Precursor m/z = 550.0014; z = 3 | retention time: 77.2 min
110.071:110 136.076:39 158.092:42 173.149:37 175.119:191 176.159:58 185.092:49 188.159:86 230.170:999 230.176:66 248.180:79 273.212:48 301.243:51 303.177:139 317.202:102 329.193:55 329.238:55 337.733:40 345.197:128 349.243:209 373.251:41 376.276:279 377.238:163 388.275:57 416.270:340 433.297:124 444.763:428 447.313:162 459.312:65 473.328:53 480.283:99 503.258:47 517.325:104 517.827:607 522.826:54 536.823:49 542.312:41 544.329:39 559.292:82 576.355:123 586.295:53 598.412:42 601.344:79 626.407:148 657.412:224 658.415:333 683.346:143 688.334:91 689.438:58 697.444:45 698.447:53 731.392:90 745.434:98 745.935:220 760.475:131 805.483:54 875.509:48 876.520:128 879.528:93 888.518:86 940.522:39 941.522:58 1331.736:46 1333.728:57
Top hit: [+229.1629]-DK[+229.1629]ADALEAK[+229.1629], probability 99%
Mods: a TMT 6/10/11-plex tag on the N-terminus, a TMT 6/10/11-plex tag on K2 and a TMT 6/10/11-plex tag on K9
Explained intensity: 35%
Cleavages seen: 7 of 8
Precursor neutral mass: 1646.982 Da
Order taken from the database: K2-A3
Marked peaks: [(230.170, "intact tag"), (444.763, "b4++"), (376.276, "y1"), (447.313, "y2"), (760.475, "y5"), (345.197, "b1"), (576.355, "y3"), (317.202, "a1"), (480.283, "b5++"), (888.518, "b4"), (601.344, "b7++"), (689.438, "y4"), (536.823, "b6++"), (875.509, "y6"), (544.329, "precursor-NH3+++")]

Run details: The sample is from Sus scrofa domesticus. Experimental condition: material: lung tissue; tmt mix: control and hydrogen sulfide inhalation lung samples; fraction: fraction 4. The peptides come from proteins digested with trypsin. Note that the data were acquired on Orbitrap Fusion Lumos with HCD fragmentation.